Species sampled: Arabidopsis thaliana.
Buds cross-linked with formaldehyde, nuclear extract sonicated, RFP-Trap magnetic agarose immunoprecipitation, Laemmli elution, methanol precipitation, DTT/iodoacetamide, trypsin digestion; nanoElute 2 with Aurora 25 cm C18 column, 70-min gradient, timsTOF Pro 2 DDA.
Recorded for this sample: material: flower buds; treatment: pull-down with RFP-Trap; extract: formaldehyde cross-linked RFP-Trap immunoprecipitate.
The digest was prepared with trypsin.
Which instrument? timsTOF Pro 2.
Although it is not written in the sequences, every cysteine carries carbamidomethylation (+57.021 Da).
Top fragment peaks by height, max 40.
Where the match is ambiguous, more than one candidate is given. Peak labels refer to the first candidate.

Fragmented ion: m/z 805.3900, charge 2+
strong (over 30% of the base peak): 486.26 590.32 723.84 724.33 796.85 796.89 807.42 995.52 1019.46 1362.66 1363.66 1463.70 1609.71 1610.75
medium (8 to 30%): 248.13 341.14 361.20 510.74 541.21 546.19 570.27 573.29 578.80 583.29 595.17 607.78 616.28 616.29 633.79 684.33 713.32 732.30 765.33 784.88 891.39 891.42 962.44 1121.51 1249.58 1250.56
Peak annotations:
- 1463.70: b12
- 796.89: prec-NH3²⁺
- 1363.66: b11 isotope
- 486.26: b4
- 590.32: y5
- 724.33: b12-NH3²⁺ isotope
- 1362.66: b11
- 723.84: b12-NH3²⁺
- 1121.51: b9
- 248.13: y2
- 891.42: b7
- 616.28: b10-H2O²⁺
- 573.29: y5-NH3
- 510.74: b8²⁺
- 1249.58: b10
- 361.20: y3
First choice: KDIENQYETQITQ
Conf.: 99%
Mods: none; Precursor mass error: +1.4 ppm; Intensity explained: 43%; Backbone bonds with an ion: 7 of 12; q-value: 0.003; Protein's organism: Homo sapiens; Measured neutral mass: 1608.765 Da; Order not shown by the fragments: K1-E4, N5-Y7